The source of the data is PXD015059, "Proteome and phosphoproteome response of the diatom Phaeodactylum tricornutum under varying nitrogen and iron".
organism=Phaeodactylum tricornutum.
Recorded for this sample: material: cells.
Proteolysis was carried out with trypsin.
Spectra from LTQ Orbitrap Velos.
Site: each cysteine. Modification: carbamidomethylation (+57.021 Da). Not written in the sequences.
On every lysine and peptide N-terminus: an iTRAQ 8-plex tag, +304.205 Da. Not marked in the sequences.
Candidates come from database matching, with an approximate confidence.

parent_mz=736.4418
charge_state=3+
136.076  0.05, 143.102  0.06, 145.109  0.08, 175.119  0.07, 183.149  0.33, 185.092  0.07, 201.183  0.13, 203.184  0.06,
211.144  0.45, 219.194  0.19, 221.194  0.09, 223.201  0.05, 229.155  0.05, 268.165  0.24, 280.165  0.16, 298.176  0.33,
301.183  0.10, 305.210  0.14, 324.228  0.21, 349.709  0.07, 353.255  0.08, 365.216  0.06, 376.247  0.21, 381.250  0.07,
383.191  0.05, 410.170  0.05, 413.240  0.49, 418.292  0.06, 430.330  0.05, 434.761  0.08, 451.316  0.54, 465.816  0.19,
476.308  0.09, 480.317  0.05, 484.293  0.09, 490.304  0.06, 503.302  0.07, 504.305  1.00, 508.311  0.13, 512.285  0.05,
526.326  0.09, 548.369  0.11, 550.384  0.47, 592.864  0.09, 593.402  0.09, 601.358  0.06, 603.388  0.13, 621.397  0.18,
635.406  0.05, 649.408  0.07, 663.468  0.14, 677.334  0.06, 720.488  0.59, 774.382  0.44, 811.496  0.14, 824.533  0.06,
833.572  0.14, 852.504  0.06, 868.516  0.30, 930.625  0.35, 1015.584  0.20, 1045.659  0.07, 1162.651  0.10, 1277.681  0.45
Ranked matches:
1) AQPPLGFFDPLGLVK [0.99]
Theoretical neutral mass: 2206.2975 Da; Precursor mass error: +2.7 ppm; Bond coverage: 13 of 14; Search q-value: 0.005; Source protein: Protein fucoxanthin chlorophyll a/c protein (PTTT1_LOCUS50574, A0A8J9X892); Residues: 40-54; Organism: Phaeodactylum tricornutum; Cleavage: one end was not made by the enzyme; Stretches of unproven order: P4-L5
Identified fragments: y(1) 451.316, y(2) 550.384, y(3) 663.468, y(4) 720.488, y(5) 833.572, y(6) 930.625, y(6)^2 465.816, y(7) 1045.659, y(13)^2 852.504, b(1) 376.247, b(2) 504.305, b(3) 601.358, b(5) 811.496, b(6) 868.516, b(7) 1015.584, b(8) 1162.651, b(9) 1277.681, a(2) 476.308, int(PL-CO) 183.149, int(PL) 211.144, int(PLG) 268.165, int(PPLG) 365.216, int(PLGL) 381.250, int(DPLG) 383.191, int(FFD) 410.170, int(PLGLV) 480.317, int(PPLGF) 512.285, tag ion 305.210